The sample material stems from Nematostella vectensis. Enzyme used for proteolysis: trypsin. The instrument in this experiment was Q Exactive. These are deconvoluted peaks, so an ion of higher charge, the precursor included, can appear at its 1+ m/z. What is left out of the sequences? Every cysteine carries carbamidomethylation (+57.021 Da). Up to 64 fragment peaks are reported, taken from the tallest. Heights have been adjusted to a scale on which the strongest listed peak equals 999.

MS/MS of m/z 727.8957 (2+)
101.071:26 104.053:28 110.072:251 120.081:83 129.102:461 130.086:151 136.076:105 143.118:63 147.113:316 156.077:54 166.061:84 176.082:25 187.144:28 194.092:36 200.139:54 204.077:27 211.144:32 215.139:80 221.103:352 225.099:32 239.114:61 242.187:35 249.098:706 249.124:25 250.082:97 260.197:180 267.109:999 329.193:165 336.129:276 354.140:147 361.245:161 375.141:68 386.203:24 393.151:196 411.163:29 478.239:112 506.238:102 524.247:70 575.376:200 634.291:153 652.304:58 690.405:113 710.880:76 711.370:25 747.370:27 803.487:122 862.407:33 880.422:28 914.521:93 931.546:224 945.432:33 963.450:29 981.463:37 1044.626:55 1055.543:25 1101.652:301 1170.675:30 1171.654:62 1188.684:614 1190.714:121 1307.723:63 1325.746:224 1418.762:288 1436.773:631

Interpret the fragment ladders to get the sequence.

A precursor at m/z 727.8957 with charge 2+ means a neutral mass of 1453.777 Da.

y fragments, read from the C-terminus, starting with one water and one proton (19.018):
y1 147.113: +128.095 = K
y2 260.197: +113.084 = L/I
y3 361.245: +101.048 = T
y5 575.376: +214.131 = possibly L/I + T (order not shown)
y6 690.405: +115.029 = D
y7 803.487: +113.082 = L/I
y8 931.546: +128.059 = Q
y9 1044.626: +113.080 = L/I
y10 1101.652: +57.026 = G
y11 1188.684: +87.032 = S
y12 1325.746: +137.062 = H
Whole peptide (MH+) minus the last y ion: 129.04 = E

Starting from a proton (1.007), the b series reads from the N-terminus:
b2 267.109: +266.102 = possibly E + H (order not shown)
b3 354.140: +87.031 = S
b4 411.163: +57.023 = G
b5 524.247: +113.084 = L/I
b6 652.304: +128.057 = Q
b8 880.422: +228.118 = possibly D + L/I, or E + V (order not shown)
b9 981.463: +101.041 = T

Given the precursor mass, the b ion at 981.463 and the y ion at 361.245 break bonds that are 113.08 apart: L/I

EHSGLQLDTLTLK is the matched peptide, and its calculated mass is 1453.778 Da. The masses do not tell L from I, so that choice is not read from the ladders.

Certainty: 0.99
Labelled peaks: 267.109 = b2; 249.098 = b2-H2O; 1188.684 = y11; 129.102 = y1-H2O; 147.113 = y1; 1101.652 = y10; 336.129 = b3-H2O; 110.072 = immonium H; 931.546 = y8; 1325.746 = y12; 575.376 = y5; 393.151 = b4-H2O; 260.197 = y2; 361.245 = y3; 634.291 = b6-H2O; 130.086 = y1-NH3; 354.140 = b3; 803.487 = y7; 690.405 = y6; 506.238 = b5-H2O; 914.521 = y8-NH3; 215.139 = internal-TL; 524.247 = b5; 1307.723 = y12-H2O; 1171.654 = y11-NH3; 239.114 = a2; 652.304 = b6; 1044.626 = y9; 981.463 = b9; 242.187 = y2-H2O; 862.407 = b8-H2O; 225.099 = internal-HS; 1170.675 = y11-H2O; 411.163 = b4; 963.450 = b9-H2O; 187.144 = internal-TL-CO; 880.422 = b8; 101.071 = immonium Q; 386.203 = internal-SGLQ